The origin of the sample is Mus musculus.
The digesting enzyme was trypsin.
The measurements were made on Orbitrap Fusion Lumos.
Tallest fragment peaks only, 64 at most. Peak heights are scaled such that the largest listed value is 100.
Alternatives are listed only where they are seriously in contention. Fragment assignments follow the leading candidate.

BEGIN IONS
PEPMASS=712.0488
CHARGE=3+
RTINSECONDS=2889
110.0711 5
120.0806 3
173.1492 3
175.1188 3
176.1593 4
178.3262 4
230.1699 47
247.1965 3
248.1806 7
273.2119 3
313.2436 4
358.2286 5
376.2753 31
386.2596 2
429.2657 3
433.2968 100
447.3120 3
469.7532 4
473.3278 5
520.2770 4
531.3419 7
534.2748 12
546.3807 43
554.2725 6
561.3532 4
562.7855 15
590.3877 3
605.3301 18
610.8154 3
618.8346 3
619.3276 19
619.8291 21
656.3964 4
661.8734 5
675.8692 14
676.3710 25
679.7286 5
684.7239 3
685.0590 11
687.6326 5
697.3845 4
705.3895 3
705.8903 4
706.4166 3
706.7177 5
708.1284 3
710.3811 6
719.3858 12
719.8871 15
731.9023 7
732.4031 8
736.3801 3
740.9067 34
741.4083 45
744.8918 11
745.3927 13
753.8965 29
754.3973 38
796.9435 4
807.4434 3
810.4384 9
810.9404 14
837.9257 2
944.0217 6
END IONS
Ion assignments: 376.2753: y1 | 433.2968: y2 | 546.3807: y3 | 358.2286: b1 | 429.2657: b2 | 469.7532: b6++ | 534.2748: b7++ | 562.7855: b8++ | 619.3276: b9++ | 675.8692: b10++ | 719.3858: b11++ | 554.2725: b8-NH3++ | 610.8154: b9-NH3++ | 710.3811: b11-H2O++ | 110.0711: imm. H | 230.1699: whole tag | 619.8291: b9++ iso1 | 719.8871: b11++ iso1
Likeliest peptide: (tmt)-QASHREEGILSC(triox)IGK(tmt) (highly likely, 90%)
Mods: a TMT 6/10/11-plex tag on the N-terminus, trioxidation on C12 and a TMT 6/10/11-plex tag on K15
Chemical formula: C83[13C]8H154N24[15N]2O30S
Calculated mass: 2133.1254 Da
Precursor error: -0.4 ppm
Explained intensity: 48%
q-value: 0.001
Source protein: Titin (Ttn, A2ASS6)
Residues: 34887-34901
Protein's organism: Mus musculus